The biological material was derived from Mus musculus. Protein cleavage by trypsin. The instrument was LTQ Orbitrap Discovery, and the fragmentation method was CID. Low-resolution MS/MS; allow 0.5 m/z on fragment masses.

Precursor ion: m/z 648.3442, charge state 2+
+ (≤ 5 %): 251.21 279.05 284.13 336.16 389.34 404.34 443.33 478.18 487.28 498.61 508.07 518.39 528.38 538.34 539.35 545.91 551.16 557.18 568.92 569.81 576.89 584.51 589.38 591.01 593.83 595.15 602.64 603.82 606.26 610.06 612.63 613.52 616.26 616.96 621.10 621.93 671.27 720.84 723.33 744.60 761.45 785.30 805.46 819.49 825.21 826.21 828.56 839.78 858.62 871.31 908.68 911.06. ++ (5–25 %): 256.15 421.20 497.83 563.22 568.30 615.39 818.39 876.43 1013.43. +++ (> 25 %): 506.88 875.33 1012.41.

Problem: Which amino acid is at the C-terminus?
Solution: R (arginine).

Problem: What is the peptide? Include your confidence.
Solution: [+57.0215]-LIHGGNEETLR
Estimated confidence: 0.85

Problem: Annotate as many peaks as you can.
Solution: 256.15: a2; 284.13: b2; 389.34: y3; 421.20: b3; 478.18: b4; 506.88: y9^2+; 563.22: y10^2+; 818.39: y7; 819.49: y7 isotope; 875.33: y8; 876.43: y8 isotope; 1012.41: y9; 1013.43: y9 isotope

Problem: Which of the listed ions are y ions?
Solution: y3, y7, y8, y9 and y10.

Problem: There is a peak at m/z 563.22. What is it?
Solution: The ion at m/z 563.22 is y10^2+, corresponding to the last 10 residues (IHGGNEETLR), charge 2+.

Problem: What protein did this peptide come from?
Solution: Carnitine O-palmitoyltransferase 2, mitochondrial (Cpt2, P52825), residues 306 to 316.